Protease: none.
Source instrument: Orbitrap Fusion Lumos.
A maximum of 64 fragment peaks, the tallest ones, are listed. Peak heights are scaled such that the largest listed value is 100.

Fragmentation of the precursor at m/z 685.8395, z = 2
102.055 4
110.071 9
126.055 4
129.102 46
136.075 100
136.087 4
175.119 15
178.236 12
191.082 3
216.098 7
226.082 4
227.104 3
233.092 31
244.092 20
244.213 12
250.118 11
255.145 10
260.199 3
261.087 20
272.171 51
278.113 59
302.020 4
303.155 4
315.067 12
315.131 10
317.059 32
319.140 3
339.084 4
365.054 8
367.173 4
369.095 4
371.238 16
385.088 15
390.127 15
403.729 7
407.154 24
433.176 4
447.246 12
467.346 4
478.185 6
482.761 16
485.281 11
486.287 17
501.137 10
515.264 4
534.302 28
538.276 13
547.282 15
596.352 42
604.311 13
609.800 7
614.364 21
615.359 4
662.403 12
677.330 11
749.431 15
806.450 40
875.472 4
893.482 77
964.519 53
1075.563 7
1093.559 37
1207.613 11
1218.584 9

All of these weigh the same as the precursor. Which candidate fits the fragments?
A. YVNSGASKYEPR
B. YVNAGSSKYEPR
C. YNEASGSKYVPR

Candidate C: YNEASGSKYVPR.

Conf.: 99%
Ions assigned:
175.119 y1 +R
272.171 y2 +P
371.238 y3 +V
534.302 y4 +Y
662.403 y5 +K
749.431 y6 +S
806.450 y7 +G
403.729 y7 2+
893.482 y8 +S
447.246 y8 2+
964.519 y9 +A
482.761 y9 2+
1093.559 y10 +E
547.282 y10 2+
1207.613 y11 +N
604.311 y11 2+
278.113 b2 +YN
407.154 b3 +E
478.185 b4 +A
255.145 y2-NH3
875.472 y8-H2O
1075.563 y10-H2O
538.276 y10-H2O 2+
261.087 b2-NH3
390.127 b3-NH3
250.118 a2
677.330 precursor-NH3 2+
216.098 int ASG
226.082 int NE-H2O
244.092 int NE
315.131 int NEA
102.055 immonium E
136.075 immonium Y